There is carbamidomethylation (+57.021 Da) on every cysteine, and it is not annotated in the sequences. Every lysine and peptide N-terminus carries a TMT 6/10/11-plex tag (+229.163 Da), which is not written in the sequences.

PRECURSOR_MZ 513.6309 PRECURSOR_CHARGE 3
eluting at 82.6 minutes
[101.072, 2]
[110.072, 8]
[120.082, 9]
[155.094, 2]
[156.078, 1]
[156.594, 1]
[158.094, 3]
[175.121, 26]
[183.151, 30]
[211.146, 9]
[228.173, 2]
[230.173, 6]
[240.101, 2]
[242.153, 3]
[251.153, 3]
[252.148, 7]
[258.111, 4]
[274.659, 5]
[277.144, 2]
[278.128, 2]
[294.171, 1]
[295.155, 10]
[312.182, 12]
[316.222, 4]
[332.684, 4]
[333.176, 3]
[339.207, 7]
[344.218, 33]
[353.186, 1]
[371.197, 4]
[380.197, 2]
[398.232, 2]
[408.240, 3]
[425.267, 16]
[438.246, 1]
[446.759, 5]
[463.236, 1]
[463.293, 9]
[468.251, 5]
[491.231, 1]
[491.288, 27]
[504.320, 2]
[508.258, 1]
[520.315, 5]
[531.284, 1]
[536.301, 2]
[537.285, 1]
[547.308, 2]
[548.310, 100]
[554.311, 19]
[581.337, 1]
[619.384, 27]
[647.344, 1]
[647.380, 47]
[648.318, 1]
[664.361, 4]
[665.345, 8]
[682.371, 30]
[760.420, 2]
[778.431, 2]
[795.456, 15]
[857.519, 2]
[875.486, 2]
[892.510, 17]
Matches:
1. NFGVPLQEIHR: 99%
Calculated monoisotopic mass: 1537.8568 Da; Backbone bonds with an ion: 10 of 10; Protein: ABC transporter related (Dhaf_3888, B8FSB6); Location: 113-123; Taxon: Desulfitobacterium hafniense; Observed mass: 1537.871 Da
Identified fragments: y1 +R 175.121 | y2 +H 312.182 | y2++ 156.594 | y3 +I 425.267 | y4 +E 554.311 | y5 +Q 682.371 | y6 +L 795.456 | y6++ 398.232 | y7 +P 892.510 | y7++ 446.759 | b1 +N 344.218 | b2 +F 491.288 | b3 +G 548.310 | b4 +V 647.380 | b6 +PL 857.519 | y1-NH3 158.094 | y2-H2O 294.171 | y2-NH3 295.155 | y3-NH3 408.240 | y4-H2O 536.301 | y4-NH3 537.285 | y5-H2O 664.361 | y5-NH3 665.345 | y5-H2O++ 332.684 | y5-NH3++ 333.176 | y6-NH3 778.431 | y7-NH3 875.486 | y7-NH3++ 438.246 | b3-NH3 531.284 | a1 316.222 | a2 463.293 | a3 520.315 | a4 619.384 | int PL-CO 183.151 | int PL 211.146 | int QE-H2O 240.101 | int LQ 242.153 | int IH 251.153 | int QE 258.111 | int PLQ 339.207 | int LQE-H2O 353.186 | int LQE 371.197 | int EIH 380.197 | int PLQE 468.251 | int QEIH 508.258 | int PLQEI 581.337 | imm. Q 101.072 | imm. H 110.072 | imm. F 120.082 | tag ion 230.173

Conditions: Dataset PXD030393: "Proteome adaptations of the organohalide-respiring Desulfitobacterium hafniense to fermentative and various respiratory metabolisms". The biological material was derived from Desulfitobacterium hafniense DCB-2. The sample: strain: DCB-2; material: cells; extract: OFF-Gel peptide fraction; fraction: 10. The peptides result from digestion with trypsin. Instrument: Orbitrap Fusion Lumos; fragmentation: HCD.